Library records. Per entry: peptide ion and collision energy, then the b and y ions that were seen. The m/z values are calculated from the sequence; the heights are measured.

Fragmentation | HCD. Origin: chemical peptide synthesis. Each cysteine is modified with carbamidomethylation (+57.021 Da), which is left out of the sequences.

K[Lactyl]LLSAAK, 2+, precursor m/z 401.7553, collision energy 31
(147.113, 351) y1
(218.150, 252) y2
(289.187, 131) y3
(314.207, 236) b2
(376.219, 327) y4
(427.292, 98) b3
(489.303, 1000) y5
(514.324, 5) b4
(585.361, 23) b5
(602.387, 433) y6
(656.398, 11) b6

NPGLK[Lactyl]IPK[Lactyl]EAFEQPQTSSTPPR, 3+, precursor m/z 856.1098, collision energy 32
(175.119, 480) y1
(212.103, 131) b2
(269.124, 16) b3
(272.172, 283) y2
(279.156, 16) y5^2+
(369.224, 417) y3
(382.208, 97) b4
(437.225, 15) y8^2+
(485.751, 176) y9^2+
(561.314, 81) b9^2+
(582.325, 256) b5
(596.832, 63) b10^2+
(614.302, 98) y11^2+
(644.336, 134) y6
(695.409, 395) b6
(745.384, 214) y7
(798.917, 19) b13^2+
(847.443, 53) b14^2+
(936.460, 48) y16^2+
(970.495, 1000) y9
(992.578, 73) b8
(1098.554, 220) y10
(1121.620, 91) b9
(1192.657, 25) b10
(1227.596, 16) y11
(1339.726, 34) b11
(1374.665, 93) y12

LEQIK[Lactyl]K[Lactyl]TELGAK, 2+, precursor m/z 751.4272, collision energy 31
(147.113, 275) y1
(218.150, 175) y2
(243.134, 592) b2
(275.171, 542) y3
(371.193, 964) b3
(388.255, 449) y4
(409.735, 14) y7^2+
(484.277, 180) b4
(509.793, 241) y8^2+
(517.298, 214) y5
(566.335, 76) y9^2+
(618.346, 735) y6
(630.364, 151) y10^2+
(684.393, 56) b5
(818.462, 951) y7
(884.509, 6) b6
(985.556, 74) b7
(1018.578, 1000) y8
(1114.599, 27) b8
(1131.662, 611) y9
(1259.721, 293) y10
(1388.763, 29) y11

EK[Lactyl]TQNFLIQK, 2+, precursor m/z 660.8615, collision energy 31
(147.113, 931) y1
(275.171, 1000) y2
(330.166, 782) b2
(337.161, 83) b5^2+
(388.255, 820) y3
(410.695, 37) b6^2+
(431.214, 140) b3
(496.282, 16) y8^2+
(501.340, 338) y4
(596.340, 173) y9^2+
(648.408, 379) y5
(673.315, 24) b5
(762.451, 499) y6
(820.384, 266) b6
(890.509, 221) y7
(933.468, 26) b7
(991.557, 965) y8
(1046.552, 27) b8

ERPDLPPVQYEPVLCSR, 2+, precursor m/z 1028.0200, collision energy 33
(175.119, 104) y1
(262.151, 33) y2
(286.151, 165) b2
(422.182, 31) y3
(498.231, 1000) b4
(516.777, 26) b9^2+
(535.266, 25) y4
(611.315, 313) b5
(674.340, 11) y11^2+
(708.367, 21) b6
(722.866, 200) y12^2+
(731.387, 241) y6
(860.429, 26) y7
(885.448, 11) y15^2+
(904.489, 33) b8
(963.499, 125) y16^2+
(1023.493, 39) y8
(1032.547, 32) b9
(1151.551, 37) y9
(1195.611, 11) b10
(1250.620, 19) y10
(1324.653, 135) b11
(1347.673, 80) y11
(1444.725, 463) y12
(1520.774, 23) b13
(1557.809, 393) y13
(1769.889, 92) y15

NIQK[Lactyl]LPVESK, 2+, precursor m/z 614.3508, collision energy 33
(147.113, 141) y1
(228.134, 192) b2
(234.145, 219) y2
(356.193, 125) b3
(363.187, 130) y3
(462.256, 30) y4
(500.787, 50) y8^2+
(541.298, 61) b9^2+
(556.309, 131) b4
(557.329, 22) y9^2+
(559.309, 1000) y5
(669.393, 12) b5
(672.393, 408) y6
(872.509, 305) y7
(1000.567, 309) y8

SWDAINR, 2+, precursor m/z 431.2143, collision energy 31
(175.119, 417) y1
(237.145, 1) y4^2+
(274.119, 247) b2
(289.162, 54) y2
(387.698, 8) y6^2+
(389.146, 47) b3
(402.246, 107) y3
(460.183, 23) b4
(473.283, 286) y4
(588.310, 1000) y5
(774.389, 16) y6